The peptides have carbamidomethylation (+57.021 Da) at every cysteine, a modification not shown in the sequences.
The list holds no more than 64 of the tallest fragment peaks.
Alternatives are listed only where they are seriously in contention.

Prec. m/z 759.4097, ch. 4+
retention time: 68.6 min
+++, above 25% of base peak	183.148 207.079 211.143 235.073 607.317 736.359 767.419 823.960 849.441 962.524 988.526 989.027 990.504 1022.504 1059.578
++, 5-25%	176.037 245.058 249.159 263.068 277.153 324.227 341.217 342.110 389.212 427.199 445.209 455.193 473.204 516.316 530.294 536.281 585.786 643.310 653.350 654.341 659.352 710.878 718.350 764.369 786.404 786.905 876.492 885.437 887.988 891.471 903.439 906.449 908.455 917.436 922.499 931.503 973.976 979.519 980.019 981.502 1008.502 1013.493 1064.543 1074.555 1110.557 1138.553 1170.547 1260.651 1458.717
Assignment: VSGGGDKVQHVKDIILQSNPLLEAFGNAK
Match probability: 0.99
PTMs: none
Mass error: -5.0 ppm
Share of listed intensity explained: 58%
Bonds covered: 14 of 28
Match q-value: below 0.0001
Protein match: Unconventional myosin-If (Myo1f, P70248)
Location: 130-158
Organism: Mus musculus
Residues the ladder does not order: V1-V11, K12-D13, G26-K29
Fragment annotation: {"183.148": "internal PL-CO", "211.143": "internal PL", "324.227": "internal PLL", "389.212": "y4", "530.294": "y10 2+", "536.281": "y5", "607.317": "y6", "654.341": "b13 2+", "659.352": "b19 3+", "710.878": "b14 2+", "718.350": "y7-H2O", "736.359": "y7", "767.419": "b15 2+", "823.960": "b16 2+", "849.441": "y8", "887.988": "b17 2+", "922.499": "b18-H2O 2+", "931.503": "b18 2+", "962.524": "y9", "979.519": "b19-H2O 2+", "980.019": "b19-NH3 2+", "988.526": "b19 2+", "989.027": "b19 2+ M+1", "1059.578": "y10", "1064.543": "b11", "1260.651": "y12"}

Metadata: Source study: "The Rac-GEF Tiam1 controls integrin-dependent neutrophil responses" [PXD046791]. Sample species: Mus musculus. Sample details: material: neutrophils; treatment: fMLP; bait GST-Rac1-G15A; extract: GST-Rac1-G15A pull-down, high-pH reversed-phase fractions. Proteins were proteolysed with trypsin. These are HCD spectra acquired on Orbitrap Fusion Lumos.